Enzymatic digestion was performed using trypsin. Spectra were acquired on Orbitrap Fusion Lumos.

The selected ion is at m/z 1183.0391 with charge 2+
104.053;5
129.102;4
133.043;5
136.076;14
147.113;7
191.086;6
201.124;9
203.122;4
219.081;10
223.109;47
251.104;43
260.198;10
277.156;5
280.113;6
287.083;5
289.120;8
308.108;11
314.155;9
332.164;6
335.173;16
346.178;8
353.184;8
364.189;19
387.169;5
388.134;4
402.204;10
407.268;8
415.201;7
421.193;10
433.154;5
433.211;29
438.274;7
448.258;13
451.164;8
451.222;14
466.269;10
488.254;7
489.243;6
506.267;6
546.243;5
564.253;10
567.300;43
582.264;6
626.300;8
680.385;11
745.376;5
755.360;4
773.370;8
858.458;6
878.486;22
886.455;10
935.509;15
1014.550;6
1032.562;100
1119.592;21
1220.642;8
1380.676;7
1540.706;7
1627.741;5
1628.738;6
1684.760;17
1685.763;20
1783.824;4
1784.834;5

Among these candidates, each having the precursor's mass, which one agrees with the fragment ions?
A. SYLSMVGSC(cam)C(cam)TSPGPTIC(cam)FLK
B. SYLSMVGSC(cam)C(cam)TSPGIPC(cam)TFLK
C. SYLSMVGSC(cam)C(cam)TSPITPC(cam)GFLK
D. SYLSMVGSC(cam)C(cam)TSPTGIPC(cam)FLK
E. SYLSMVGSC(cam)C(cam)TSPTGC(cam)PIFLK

Option A: SYLSMVGSC(cam)C(cam)TSPGPTIC(cam)FLK.

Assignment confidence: 99%
Assignments:
ion	m/z
y1	147.113
y2	260.198
y3	407.268
y4	567.300
y5	680.385
y7	878.486
y8	935.509
y9	1032.562
y10	1119.592
y11	1220.642
y12	1380.676
y13	1540.706
y14	1627.741
y15	1684.760
y16	1783.824
b2	251.104
b3	364.189
b4	451.222
b5	582.264
y1-H2O	129.102
y9-H2O	1014.550
b3-H2O	346.178
b4-H2O	433.211
b5-H2O	564.253
a2	223.109
int. SM-CO	191.086
int. LS	201.124
int. SM	219.081
int. YL	277.156
int. C(cam)F-CO	280.113
int. C(cam)F	308.108
int. LSM-H2O	314.155
int. LSM	332.164
int. PGPT	353.184
int. IC(cam)F	421.193
int. PGPTI	466.269
int. PGPTIC(cam)	626.300
M immonium	104.053
C(cam) immonium	133.043
Y immonium	136.076
y14 M+1	1628.738
y15 M+1	1685.763
y16 M+1	1784.834